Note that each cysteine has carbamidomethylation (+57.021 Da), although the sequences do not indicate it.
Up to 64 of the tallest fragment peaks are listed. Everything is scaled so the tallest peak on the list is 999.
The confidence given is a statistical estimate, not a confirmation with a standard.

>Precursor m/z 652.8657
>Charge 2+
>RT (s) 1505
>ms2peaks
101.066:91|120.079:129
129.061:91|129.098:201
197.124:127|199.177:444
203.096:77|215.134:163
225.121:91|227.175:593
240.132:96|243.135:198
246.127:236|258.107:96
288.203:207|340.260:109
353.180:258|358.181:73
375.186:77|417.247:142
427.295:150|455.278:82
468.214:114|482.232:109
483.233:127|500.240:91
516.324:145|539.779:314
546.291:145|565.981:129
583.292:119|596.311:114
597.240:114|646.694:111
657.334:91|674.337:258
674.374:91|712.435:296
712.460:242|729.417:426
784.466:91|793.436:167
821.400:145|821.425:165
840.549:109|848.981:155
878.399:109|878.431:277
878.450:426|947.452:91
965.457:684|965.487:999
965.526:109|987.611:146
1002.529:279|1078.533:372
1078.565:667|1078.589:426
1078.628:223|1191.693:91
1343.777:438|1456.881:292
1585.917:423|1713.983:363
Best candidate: LLLSGFQEELR [99%]
Mass error: +2.5 ppm
Intensity explained: 33%
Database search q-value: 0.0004
Neutral mass: 1303.717 Da
Order not fixed by the main ion series: L10-R11
Peak identities: 288.203: y_2; 417.247: y_3; 546.291: y_4; 674.337: y_5; 821.425: y_6; 878.431: y_7; 965.457: y_8; 483.233: y_8(2+); 1078.565: y_9; 539.779: y_9(2+); 596.311: y_10(2+); 227.175: b_2; 340.260: b_3; 427.295: b_4; 947.452: y_8-H2O; 199.177: a_2; 120.079: imm. F

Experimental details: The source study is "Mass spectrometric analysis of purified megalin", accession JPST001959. The specimen is from Rattus rattus. Conditions of this sample: extract: purified megalin with co-purified proteins. Proteins were cut into peptides with trypsin. Instrument | TripleTOF 5600.